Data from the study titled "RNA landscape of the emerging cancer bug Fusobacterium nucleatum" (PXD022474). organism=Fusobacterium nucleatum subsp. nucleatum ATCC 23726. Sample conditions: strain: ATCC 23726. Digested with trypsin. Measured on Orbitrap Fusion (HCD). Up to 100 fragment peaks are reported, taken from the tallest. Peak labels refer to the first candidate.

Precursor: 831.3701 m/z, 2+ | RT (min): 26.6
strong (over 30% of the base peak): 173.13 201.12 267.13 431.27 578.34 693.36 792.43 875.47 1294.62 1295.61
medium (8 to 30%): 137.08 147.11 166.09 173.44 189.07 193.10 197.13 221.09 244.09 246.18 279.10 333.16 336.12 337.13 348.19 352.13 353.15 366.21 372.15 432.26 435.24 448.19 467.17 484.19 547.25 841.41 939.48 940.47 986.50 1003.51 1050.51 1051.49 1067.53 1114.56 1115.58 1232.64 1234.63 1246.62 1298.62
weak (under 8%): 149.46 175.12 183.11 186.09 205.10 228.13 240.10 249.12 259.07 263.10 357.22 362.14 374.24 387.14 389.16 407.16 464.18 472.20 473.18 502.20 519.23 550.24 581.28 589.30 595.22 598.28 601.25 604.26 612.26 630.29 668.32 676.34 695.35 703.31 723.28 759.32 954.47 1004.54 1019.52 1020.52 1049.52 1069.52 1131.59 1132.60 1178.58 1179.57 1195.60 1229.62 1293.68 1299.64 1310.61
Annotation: y(1) +K at 147.11; y(2) +V at 246.18; y(3) +Q at 374.24; y(4) +G at 431.27; y(5) +F at 578.34; y(6) +D at 693.36; y(7) +V at 792.43; y(8) +M[Oxidation] at 939.48; y(9) +Q at 1067.53; y(10) +Q at 1195.60; y(11) +D at 1310.61; b(2) +MG at 189.07; b(3) +Y at 352.13; b(4) +D at 467.17; b(5) +Q at 595.22; b(6) +Q at 723.28; y(3)-NH3 at 357.22; y(6)-NH3 at 676.34; y(8)-CH4SO at 875.47; y(9)-H2O at 1049.52; y(9)-NH3 at 1050.51; y(10)-CH4SO at 1131.59; y(10)-NH3 at 1178.58; y(10)-H2O^2 at 589.30; y(11)-CH4SO at 1246.62; FGQ internal at 333.16; GYD internal at 336.12; M[Oxidation]VD internal at 362.14; DQQ internal at 372.15; YDQ internal at 407.16; DFGQ internal at 448.19; GYDQ internal at 464.18
Proposed sequence: MGYDQQM[Oxidation]VDFGQVK
Posterior probability: 0.99
Formula: C71H108N18O24S2 | From protein: 2-hydroxyglutaryl-CoA dehydratase D-component (hgdB, D5RC19) | Residues: 354-367 | Species: Fusobacterium nucleatum | Neutral mass: 1660.726 Da | Stretches of unproven order: M1-G2